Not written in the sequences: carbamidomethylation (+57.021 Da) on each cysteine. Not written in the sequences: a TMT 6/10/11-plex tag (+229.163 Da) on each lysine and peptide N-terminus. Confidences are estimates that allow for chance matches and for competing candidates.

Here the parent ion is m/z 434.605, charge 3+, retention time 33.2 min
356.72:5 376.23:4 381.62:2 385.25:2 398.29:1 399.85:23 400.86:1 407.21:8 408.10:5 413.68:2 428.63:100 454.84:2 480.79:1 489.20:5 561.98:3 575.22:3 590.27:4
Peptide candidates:
  TIMHTIK: highly likely
Calculated mass: 1300.7943 Da
Explained intensity: 76%
Bond coverage: 4 of 6
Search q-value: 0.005
From protein: FK506-binding protein 15 (Fkbp15, Q6P9Q6)
Peaks accounted for:
356.72 5 b4++
376.23 4 y1
381.62 2 ?
385.25 2 ?
398.29 1 ?
399.85 23 ?
400.86 1 ?
407.21 8 b5++
408.10 5 ?
413.68 2 ?
428.63 100 parent-H2O+++
454.84 2 ?
480.79 1 ?
489.20 5 y2
561.98 3 ?
575.22 3 b3
590.27 4 y3

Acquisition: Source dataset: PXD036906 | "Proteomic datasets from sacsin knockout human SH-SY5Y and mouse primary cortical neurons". The biological material was derived from Mus musculus. Cleavage enzyme: trypsin. MS/MS fragmentation: CID. The fragment scans are low resolution (about ±0.5 m/z).